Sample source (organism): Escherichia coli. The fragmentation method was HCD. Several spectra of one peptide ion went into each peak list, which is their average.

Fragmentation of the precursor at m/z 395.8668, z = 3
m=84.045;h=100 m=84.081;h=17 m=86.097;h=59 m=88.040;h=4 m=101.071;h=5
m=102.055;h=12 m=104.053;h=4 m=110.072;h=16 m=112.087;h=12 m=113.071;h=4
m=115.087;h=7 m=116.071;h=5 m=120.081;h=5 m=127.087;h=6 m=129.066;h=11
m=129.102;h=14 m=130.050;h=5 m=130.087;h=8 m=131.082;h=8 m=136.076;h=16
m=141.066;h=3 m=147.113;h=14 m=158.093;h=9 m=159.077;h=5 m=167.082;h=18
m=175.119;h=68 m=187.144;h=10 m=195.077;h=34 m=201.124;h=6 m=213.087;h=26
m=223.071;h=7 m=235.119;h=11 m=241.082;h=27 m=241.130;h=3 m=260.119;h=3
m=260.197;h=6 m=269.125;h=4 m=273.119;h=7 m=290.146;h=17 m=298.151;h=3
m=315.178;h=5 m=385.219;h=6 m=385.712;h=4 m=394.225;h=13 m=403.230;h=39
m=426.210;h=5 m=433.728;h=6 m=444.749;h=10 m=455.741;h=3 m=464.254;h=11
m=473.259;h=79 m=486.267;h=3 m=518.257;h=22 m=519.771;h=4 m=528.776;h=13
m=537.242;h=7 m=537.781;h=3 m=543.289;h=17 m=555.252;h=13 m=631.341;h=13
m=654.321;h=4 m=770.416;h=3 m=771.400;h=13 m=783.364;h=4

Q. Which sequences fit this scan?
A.
  E(pyro)EGTRLDLDR (confidence 99%)

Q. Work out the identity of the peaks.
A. y1+ +R = 175.12, y2+ +D = 290.15, y3+ +L = 403.23, y4+ +D = 518.26, y5+ +L = 631.34, y6++ +R = 394.23, y7++ +T = 444.75, y8++ +G = 473.26, y9++ +E = 537.78, b2+ +E(pyro)E = 241.08, b5+ +GTR = 555.25, b7+ +LD = 783.36, y1-NH3+ = 158.09, y2-NH3+ = 273.12, y3-H2O+ = 385.22, y6-NH3+ = 770.42, y6-NH3++ = 385.71, y8-H2O++ = 464.25, y9-H2O++ = 528.78, b2-H2O+ = 223.07, b5-H2O+ = 537.24, b5-H2O++ = 269.13, a1+ = 84.05, a2+ = 213.09, internal GT-CO = 131.08, internal GT-H2O = 141.07, internal GT = 159.08, internal GTR = 315.18, internal TRLD = 486.27, imm. L/I = 86.10, imm. D = 88.04, imm. E = 102.06, imm. R-NH3 = 112.09

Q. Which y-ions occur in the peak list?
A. y1, y2, y3, y4, y5, y6, y7, y8 and y9.

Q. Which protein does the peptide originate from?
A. Small ribosomal subunit protein bS16 (rpsP, P0A7T3), residues 47 to 56.

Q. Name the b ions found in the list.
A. b2, b5 and b7.